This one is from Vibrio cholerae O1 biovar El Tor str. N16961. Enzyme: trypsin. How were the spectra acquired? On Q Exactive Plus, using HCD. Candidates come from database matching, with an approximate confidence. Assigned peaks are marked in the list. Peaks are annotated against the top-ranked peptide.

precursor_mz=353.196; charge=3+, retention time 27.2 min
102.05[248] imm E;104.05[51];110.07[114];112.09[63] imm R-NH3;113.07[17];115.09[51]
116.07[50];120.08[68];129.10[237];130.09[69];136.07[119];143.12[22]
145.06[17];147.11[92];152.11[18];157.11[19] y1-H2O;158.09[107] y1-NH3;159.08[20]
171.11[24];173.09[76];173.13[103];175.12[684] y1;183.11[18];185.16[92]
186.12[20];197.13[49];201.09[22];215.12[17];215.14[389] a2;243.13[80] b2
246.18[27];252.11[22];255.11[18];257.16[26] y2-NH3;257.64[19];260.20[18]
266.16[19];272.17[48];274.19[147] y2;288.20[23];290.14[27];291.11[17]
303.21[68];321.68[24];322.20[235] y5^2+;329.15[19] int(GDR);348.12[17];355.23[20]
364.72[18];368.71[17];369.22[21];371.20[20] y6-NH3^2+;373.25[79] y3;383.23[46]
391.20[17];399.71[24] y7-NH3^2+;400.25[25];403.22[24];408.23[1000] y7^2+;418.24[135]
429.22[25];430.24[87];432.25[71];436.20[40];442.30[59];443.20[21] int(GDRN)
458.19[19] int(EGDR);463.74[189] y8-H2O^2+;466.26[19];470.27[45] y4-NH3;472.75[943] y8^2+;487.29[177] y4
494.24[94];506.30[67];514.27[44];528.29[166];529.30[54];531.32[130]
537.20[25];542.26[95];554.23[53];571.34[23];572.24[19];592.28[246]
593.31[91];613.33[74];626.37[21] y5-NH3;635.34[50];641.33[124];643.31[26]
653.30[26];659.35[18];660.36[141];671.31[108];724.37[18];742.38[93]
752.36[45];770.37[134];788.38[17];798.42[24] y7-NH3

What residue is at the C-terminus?
Arginine [R].

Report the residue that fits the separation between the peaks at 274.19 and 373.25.
The observed gap, 99.06, agrees with the residue mass of valine (V), 99.07.

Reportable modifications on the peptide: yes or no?
None.

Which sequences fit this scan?
LEGDRNVVR
ID confidence: confident, 99%

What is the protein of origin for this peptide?
5'-nucleotidase (nutA, Q9KQ30), residues 374 to 382.

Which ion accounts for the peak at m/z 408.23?
Peak at m/z 408.23, assigned y7^2+: the last 7 residues (GDRNVVR), charge 2+.